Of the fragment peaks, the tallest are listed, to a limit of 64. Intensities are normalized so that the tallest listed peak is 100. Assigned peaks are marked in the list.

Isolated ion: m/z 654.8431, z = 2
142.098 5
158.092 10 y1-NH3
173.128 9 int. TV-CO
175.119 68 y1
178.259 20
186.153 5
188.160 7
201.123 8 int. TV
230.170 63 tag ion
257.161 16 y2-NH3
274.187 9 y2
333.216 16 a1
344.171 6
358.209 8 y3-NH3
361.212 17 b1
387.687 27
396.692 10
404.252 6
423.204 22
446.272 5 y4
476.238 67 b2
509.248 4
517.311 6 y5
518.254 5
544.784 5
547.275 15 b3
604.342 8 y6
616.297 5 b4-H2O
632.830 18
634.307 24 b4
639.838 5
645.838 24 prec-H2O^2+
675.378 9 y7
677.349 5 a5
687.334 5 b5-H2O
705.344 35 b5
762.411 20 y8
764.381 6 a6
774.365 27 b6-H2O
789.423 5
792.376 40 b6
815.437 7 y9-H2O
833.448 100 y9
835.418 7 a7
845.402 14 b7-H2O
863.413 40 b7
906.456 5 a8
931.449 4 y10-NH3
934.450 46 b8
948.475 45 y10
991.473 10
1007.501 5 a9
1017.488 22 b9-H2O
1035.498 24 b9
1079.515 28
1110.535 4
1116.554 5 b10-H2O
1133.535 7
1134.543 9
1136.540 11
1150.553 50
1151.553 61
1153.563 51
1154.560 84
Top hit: [TMT6plex]-MDASASAATVR, 99%
Modified residues: a TMT 6/10/11-plex tag on the N-terminus | Formula: C50[13C]4H94N15[15N]O19S | Matched intensity: 65% | Bonds covered: 10 of 10 | Precursor neutral mass: 1307.672 Da | Residues the ladder does not order: none

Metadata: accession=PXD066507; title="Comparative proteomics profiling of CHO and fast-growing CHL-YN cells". Sample origin: Cricetulus griseus. Experimental condition: tmt channels: CHO-K1-IgG cells, CHL-YN-IgG cells, lung tissue (triplicates); fraction: 23. The sample was digested using trypsin. Precursors were fragmented using HCD; instrument: Orbitrap Fusion Lumos.